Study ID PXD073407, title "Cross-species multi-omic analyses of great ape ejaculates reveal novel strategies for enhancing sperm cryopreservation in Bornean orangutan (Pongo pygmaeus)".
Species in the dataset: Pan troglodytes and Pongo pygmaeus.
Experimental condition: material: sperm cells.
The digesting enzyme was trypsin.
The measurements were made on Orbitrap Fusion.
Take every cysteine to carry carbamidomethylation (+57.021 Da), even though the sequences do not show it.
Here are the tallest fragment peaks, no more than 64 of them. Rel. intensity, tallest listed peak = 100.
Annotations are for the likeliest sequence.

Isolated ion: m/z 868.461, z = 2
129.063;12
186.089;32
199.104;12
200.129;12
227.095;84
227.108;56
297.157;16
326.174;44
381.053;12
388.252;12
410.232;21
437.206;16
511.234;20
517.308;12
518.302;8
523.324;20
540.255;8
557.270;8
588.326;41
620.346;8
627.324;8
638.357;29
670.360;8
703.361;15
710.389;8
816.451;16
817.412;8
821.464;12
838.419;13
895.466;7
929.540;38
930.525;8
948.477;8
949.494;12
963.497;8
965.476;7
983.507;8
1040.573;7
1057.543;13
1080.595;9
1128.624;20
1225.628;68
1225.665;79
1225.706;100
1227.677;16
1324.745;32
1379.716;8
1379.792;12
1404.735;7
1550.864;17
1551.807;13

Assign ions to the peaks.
{"388.252": "y4+", "517.308": "y5+ +E", "588.326": "y6+ +A", "703.361": "y7+ +D", "816.451": "y8+ +L", "929.540": "y9+ +L", "1128.624": "y11+ +AQ", "1225.665": "y12+ +P", "1324.745": "y13+ +V", "1550.864": "y15+ +PE", "186.089": "b2+ +GQ", "1040.573": "y10-NH3+", "297.157": "int(PAQ)", "523.324": "int(PAQLL)"}

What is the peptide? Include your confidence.
GQPEVPAQLLDAEGAIK 0.99

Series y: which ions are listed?
y4, y5, y6, y7, y8, y9, y11, y12, y13 and y15.